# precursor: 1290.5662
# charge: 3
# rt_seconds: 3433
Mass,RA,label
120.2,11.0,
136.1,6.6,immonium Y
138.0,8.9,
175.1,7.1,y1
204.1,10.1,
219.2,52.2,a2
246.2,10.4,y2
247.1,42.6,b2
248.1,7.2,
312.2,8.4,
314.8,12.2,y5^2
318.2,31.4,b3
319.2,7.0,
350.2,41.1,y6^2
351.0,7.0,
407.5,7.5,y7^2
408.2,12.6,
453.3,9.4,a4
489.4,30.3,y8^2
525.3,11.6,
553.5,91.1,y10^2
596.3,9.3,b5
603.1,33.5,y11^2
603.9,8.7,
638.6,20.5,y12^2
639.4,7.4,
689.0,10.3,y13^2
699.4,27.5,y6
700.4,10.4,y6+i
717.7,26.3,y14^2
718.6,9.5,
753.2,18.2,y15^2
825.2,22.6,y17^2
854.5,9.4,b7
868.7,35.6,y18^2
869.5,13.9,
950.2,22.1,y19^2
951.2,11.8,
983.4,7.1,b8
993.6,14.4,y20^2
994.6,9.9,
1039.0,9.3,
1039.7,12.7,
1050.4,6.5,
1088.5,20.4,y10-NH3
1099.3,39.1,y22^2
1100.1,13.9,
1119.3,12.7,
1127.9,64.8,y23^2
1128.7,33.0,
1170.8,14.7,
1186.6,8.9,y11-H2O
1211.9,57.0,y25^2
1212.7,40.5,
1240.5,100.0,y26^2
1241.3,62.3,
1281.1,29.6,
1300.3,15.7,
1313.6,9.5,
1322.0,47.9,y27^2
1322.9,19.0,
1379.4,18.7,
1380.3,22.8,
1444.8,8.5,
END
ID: FVAYDEEEEDYGPAGPN(+0.98)SYSGSAGTAVGAYDAPREAR [tentative] / FVAYDEEEEDYGPAGPNSYSGSAGTAVGAYDAPREAR via the M+1 peak [speculative]
Precursor neutral mass: 3868.677 Da

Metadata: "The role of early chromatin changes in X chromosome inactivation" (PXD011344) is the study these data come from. Sample: Mus musculus. Sample conditions: strain: TX1072 female embryonic stem cell line or derived clone; material: embryonic stem cell nuclear extract; extract: anti-FLAG immunoprecipitation, on-bead digest. Proteins were cut into peptides with trypsin. Mass spectrometer Orbitrap Fusion, fragmentation HCD. MS2 resolution: low (0.5 m/z tolerance).